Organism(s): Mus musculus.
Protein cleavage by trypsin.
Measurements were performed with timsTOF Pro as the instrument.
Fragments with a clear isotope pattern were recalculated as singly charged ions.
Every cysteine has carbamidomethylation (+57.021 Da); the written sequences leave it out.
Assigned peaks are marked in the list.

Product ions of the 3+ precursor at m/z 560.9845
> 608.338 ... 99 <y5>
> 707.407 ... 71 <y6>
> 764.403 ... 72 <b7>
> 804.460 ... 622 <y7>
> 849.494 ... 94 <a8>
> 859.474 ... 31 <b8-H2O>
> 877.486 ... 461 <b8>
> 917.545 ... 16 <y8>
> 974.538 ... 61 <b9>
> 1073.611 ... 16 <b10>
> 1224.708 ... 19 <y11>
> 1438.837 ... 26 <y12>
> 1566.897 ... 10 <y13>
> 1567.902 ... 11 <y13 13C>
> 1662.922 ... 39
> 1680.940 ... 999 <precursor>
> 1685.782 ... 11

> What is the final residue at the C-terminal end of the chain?
The residue is lysine (K).

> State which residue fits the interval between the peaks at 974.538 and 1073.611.
The difference is 99.073, which corresponds to valine (V), residue mass 99.068.

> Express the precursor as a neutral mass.
1679.932 Da; that is (m/z − 1.00728) times 3.

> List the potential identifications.
GGQK[hydroxyisobutyryl]HLGLPVFNTVK - 90%